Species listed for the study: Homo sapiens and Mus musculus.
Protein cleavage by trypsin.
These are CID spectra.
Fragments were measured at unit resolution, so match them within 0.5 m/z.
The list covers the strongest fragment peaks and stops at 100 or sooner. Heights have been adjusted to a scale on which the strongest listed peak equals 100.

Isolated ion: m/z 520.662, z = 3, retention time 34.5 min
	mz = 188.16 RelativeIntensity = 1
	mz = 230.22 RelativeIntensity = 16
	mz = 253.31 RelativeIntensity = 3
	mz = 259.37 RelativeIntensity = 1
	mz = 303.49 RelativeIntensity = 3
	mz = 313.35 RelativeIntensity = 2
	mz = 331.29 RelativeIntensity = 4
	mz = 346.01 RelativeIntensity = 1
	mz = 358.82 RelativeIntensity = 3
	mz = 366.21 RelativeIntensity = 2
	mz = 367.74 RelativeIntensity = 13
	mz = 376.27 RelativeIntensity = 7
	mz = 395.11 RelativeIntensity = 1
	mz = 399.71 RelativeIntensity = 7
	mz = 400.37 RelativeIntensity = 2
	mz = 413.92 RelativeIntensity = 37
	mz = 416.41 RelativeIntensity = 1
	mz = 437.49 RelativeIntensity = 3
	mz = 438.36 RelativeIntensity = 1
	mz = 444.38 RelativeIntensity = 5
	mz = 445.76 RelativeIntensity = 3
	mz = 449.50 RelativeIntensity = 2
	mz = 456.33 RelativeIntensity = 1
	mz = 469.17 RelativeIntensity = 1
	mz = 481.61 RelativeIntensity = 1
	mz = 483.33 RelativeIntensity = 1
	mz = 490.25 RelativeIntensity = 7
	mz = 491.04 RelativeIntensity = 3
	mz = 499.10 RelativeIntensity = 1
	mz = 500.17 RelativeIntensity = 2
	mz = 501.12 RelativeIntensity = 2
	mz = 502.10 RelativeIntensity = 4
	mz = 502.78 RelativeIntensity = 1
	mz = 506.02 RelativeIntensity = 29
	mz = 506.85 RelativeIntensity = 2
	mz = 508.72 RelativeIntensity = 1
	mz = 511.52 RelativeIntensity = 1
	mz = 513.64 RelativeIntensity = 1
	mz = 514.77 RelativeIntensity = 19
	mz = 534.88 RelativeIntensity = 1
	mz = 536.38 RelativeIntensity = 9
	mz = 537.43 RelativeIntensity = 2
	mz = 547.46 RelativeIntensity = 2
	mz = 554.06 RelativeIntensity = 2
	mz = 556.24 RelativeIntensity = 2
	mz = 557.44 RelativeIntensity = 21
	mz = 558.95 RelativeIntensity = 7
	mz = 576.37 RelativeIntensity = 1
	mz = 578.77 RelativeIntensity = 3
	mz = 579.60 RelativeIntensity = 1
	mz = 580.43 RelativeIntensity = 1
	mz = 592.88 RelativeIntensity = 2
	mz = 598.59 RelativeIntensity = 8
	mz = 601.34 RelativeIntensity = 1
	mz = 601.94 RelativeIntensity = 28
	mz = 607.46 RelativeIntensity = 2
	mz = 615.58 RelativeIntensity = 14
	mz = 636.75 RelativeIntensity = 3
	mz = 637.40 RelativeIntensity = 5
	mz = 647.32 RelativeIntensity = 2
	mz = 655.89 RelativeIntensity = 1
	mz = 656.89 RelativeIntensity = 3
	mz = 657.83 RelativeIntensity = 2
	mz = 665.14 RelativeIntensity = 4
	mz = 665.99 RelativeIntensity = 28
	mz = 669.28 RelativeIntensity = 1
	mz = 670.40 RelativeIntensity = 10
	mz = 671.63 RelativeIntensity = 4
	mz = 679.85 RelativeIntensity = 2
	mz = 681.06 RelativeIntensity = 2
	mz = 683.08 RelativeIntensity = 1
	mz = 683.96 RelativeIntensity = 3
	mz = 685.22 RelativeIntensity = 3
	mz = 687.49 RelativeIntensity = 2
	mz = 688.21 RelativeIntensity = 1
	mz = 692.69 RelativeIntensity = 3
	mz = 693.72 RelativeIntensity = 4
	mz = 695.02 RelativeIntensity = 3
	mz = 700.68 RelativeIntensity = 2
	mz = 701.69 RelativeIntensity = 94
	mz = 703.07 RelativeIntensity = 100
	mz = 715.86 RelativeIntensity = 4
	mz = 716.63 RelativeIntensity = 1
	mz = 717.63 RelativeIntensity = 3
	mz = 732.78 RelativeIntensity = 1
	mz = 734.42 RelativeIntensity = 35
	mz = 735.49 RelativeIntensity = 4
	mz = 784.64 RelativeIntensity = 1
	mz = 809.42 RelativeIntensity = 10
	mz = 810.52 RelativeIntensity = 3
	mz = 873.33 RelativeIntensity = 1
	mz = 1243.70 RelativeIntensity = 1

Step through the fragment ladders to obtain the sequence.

Precursor m/z 520.662 at 3+ works out to 1558.964 Da neutral mass.

The y series is read from the C-terminus and starts from water plus a proton (19.018):
y1 376.27: +357.25 = K(+229.16)
y2 536.38: +160.11 = C(+57.02)
y3 637.40: +101.02 = T
y4 734.42: +97.02 = P
Delta mass, final y ion to intact peptide (MH+): 825.55 = a gap, not read here

The b ions, taken from the N-terminus, build up from a proton (1.007):
b1 331.29: +330.28 = T with the terminal +229.16
b2 444.38: +113.09 = L/I
b3 557.44: +113.06 = L/I
b4 670.40: +112.96 = L/I

Between the cleavages of b 670.40 and y 734.42, by the precursor mass: 156.16 = R

The matching sequence is (+229.16)-TILLRPTC(+57.02)K(+229.16), which has a calculated mass of 1558.963 Da. Caveat: nothing in these steps tells L from I.

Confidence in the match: 99%
Fragment ions:
- b1, 331.29
- y4-H2O++, 358.82
- y4++, 367.74
- y1, 376.27
- b5++, 413.92
- b2, 444.38
- y5++, 445.76
- parent-H2O+++, 514.77
- y2, 536.38
- y2 iso1, 537.43
- b3, 557.44
- y7++, 558.95
- b8++, 592.88
- y8++, 615.58
- y3, 637.40
- b4, 670.40
- y4, 734.42
- y4 iso1, 735.49